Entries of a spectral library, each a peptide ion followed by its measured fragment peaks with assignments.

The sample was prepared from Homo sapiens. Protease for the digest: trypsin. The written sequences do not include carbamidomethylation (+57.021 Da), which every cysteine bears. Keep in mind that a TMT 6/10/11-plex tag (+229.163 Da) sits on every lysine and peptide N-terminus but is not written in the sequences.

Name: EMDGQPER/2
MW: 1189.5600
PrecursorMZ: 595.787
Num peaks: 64
101.0712 2 Imm-Q
104.0531 1 Imm-M
112.0872 10 Imm-R-NH3
113.0710 1
115.0867 4
116.0708 7
140.0815 1
157.1082 2 y1-H2O
158.0923 12 y1-NH3
172.0714 2
173.1490 3
175.1190 80 y1
175.1315 1
175.1546 2
176.1594 4
181.0977 2
186.0872 3 GQ internal
186.1529 2
188.1595 4
199.1077 14 PE-CO internal
209.0913 3 PE-H2O internal
226.1182 4 QP internal
227.1026 21 PE internal
230.1703 32 whole tag
244.1295 9
247.0741 3 MD internal
248.1810 1
252.0978 3
269.1243 8
287.1351 7 y2-NH3
301.1135 1 DGQ internal
321.1227 4
331.2178 18 a1
341.1819 8
359.2135 30 b1
366.1769 6
384.1878 50 y3-NH3
401.2133 18 y3
432.1562 2 MDGQ internal
462.2595 5 a2
472.2440 2 b2-H2O
490.2539 13 b2
507.2782 3
512.2449 1 y4-NH3
529.2734 2 y4
533.2990 5
552.2437 3
569.2663 2 y5-NH3
586.2946 100 y5
605.2799 61 b3
662.3010 26 b4
679.3282 26
684.2998 3 y6-NH3
701.3225 6 y6
762.3638 30 a5
772.3530 3 b5-H2O
773.3344 5 b5-NH3
790.3610 50 b5
832.3591 17 y7
961.4027 7
988.4591 4
1015.4180 6
1018.4283 6
1032.4392 18
Probability: 0.99

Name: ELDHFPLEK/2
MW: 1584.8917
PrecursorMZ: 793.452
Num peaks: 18
110.0715 15 Imm-H
191.1922 8
224.9431 8
230.1699 66 whole tag
253.0950 8 DH internal
355.4205 9
359.2132 35 b1
376.2762 49 y1
444.3038 9 a2
464.3366 7
472.3066 8
587.3221 70 b3
715.4538 100 y4
724.3841 37 b4
786.2497 8
843.4661 12
862.5260 17 y5
871.4492 27 b5
Probability: 0.99

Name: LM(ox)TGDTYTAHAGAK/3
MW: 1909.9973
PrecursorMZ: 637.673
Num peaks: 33
102.9598 4
108.9698 3
110.0716 100 Imm-H
131.2400 3
136.0755 42 Imm-Y
136.0858 5
143.3784 3
150.5874 4
159.3439 3
181.1084 8 AH-CO internal
195.7160 3
209.1031 23 AH internal
214.0219 3
230.1699 33 whole tag
233.4001 3
315.2581 6 a1
376.2746 8 y1
418.2498 4
447.3126 6 y2
504.3345 66 y3
575.3714 71 y4
699.3879 21 b5-CH4SO
712.4280 15 y5
763.3867 5 b5
800.4360 6 b6-CH4SO
864.4326 14 b6
1027.4879 5 b7
1046.5298 5
1068.6810 4
1117.5770 5
1128.5450 5 b8
1135.5769 6 b9-CH4SO
1205.2543 4
Probability: 0.99

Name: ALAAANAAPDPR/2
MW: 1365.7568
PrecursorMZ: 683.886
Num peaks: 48
110.0714 2
112.0874 2 Imm-R-NH3
115.0871 2
140.0818 3
158.0928 3 y1-NH3
173.1496 2
175.1190 27 y1
176.1603 2
186.1534 2
188.1596 2
212.1392 1
230.1476 1
230.1703 25 whole tag
235.1189 4
254.1605 4 y2-H2O
255.1451 11 y2-NH3
272.1719 100 y2
273.2138 4 a1
301.2077 11 b1
330.2360 3
358.2296 4
376.2766 11
386.2975 2 a2
414.2910 11 b2
457.3333 2 a3
473.2556 19
475.3443 8
485.3285 14 b3
516.2973 1
544.2943 8
556.3665 13 b4
588.4294 5
627.4046 7 b5
725.4933 2
741.4461 10 b6
750.4075 1
778.4004 3
812.4832 11 b7
822.5452 3
823.5452 7
864.4956 2
883.5114 5
891.4965 2
894.5851 3
990.5648 2
1009.6075 1
1095.5962 3 b10
1208.6968 4
Probability: 0.99

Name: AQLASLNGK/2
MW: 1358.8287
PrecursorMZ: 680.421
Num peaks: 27
125.1280 7
133.2087 7
218.8438 7
230.1700 100 whole tag
273.2138 15 a1
289.4002 7
301.2072 41 b1
367.6498 7
401.2734 15 a2
426.2973 7
429.2635 70 b2
433.2958 33 y2
514.3522 13 a3
542.3524 39 b3
547.3401 33 y3
613.3854 33 b4
700.4181 16 b5
719.5441 10
719.6781 9
747.4601 16 y5
818.4962 35 y6
931.5847 8 y7
1059.6344 9 y8
1185.6697 9
1202.7236 11
1204.7318 24
1205.7124 8
Probability: 0.99

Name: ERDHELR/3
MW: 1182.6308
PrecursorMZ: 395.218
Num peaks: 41
102.0552 12 Imm-E
110.0716 100 Imm-H
112.0875 27 Imm-R-NH3
115.0871 24
115.6343 5
116.0707 11
124.1434 6
132.0693 6
133.2666 6
136.0767 6
144.9640 9
158.0926 25 y1-NH3
161.0019 7
162.9749 11
175.1191 87 y1
176.1588 6
215.1400 8
221.0059 27
222.9793 12
223.0018 34
229.1724 6
230.1705 34 whole tag
248.1818 49
256.9619 8
267.1110 9 HE internal
274.2990 5
279.6819 27
288.2034 95 y2
307.3879 6
315.6751 26 b3(2+)
331.2184 9 a1
359.2122 10 b1
399.2303 9 y3-H2O
417.2468 54 y3
448.7206 10 b5(2+)
554.3032 43 y4
556.9449 6
613.3167 30 b3-NH3
669.3373 8 y5
711.3229 8
885.3170 6
Probability: 0.99